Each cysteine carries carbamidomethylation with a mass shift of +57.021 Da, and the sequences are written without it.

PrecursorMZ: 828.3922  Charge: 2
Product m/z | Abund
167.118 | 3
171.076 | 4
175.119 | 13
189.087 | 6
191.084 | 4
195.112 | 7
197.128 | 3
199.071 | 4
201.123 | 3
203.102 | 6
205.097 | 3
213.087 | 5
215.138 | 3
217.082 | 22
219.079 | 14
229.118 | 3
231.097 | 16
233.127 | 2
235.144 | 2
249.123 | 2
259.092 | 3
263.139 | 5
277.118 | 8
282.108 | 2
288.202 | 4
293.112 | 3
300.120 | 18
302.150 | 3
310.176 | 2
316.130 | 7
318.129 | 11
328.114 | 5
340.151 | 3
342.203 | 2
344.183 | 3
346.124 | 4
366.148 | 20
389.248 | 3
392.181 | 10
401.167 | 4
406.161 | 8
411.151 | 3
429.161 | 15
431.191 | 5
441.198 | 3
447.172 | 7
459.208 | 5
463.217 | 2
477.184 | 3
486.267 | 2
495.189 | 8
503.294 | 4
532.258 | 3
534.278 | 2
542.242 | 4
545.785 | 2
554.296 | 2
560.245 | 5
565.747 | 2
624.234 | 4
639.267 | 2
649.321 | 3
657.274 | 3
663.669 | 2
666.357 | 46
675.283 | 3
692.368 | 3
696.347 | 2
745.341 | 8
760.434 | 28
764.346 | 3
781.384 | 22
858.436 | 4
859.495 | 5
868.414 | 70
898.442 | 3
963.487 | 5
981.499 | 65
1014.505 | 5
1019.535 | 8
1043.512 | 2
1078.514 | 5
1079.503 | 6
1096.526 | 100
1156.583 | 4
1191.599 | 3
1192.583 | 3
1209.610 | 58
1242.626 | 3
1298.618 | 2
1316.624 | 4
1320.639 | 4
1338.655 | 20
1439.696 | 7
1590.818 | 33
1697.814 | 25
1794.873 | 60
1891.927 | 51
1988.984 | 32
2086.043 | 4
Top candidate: TDTELDLSDYNTLR [almost certain, 99%]
Mods: none | Formula: C69H110N18O29 | Theoretical neutral mass: 1654.7686 Da | Precursor error: +0.7 ppm | Matched intensity: 56% | Backbone bonds with an ion: 12 of 13 | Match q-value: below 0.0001 | Protein: NADH:ubiquinone oxidoreductase intermediate-associated protein 30 domain-containing protein (g.26065, A0A1B6GP35) | Position in protein: 108-121 | Observed mass: 1654.770 Da | Order taken from the database: T1-D2
Interpreted peaks:
175.119,y1
189.087,a2
197.128,int. TL-H2O
199.071,b2-H2O
201.123,int. LS
203.102,int. TE-CO
213.087,int. TE-H2O
215.138,int. TL
217.082,b2
229.118,int. LD
231.097,int. TE
288.202,y2
300.120,b3-H2O
318.129,b3
328.114,int. DTE-H2O
342.203,int. LDL
344.183,int. TEL
346.124,int. DTE
389.248,y3
429.161,b4-H2O
447.172,b4
459.208,int. DTEL
486.267,y4-NH3
503.294,y4
542.242,b5-H2O
657.274,b6-H2O
666.357,y5
675.283,b6
781.384,y6
868.414,y7
963.487,y8-H2O
981.499,y8
1078.514,y9-H2O
1079.503,y9-NH3
1096.526,y9
1191.599,y10-H2O
1192.583,y10-NH3
1209.610,y10
1320.639,y11-H2O
1338.655,y11
1439.696,y12

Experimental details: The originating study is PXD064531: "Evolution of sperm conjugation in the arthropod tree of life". Sample details: organism: Cuerna striata; material: spermatostyles (pooled from several males); extract: SDS-PAGE gel slice, in-gel tryptic digest; fraction: gel slice 4. Enzymatic digestion was performed using trypsin. Instrument for these spectra: Orbitrap Fusion Lumos.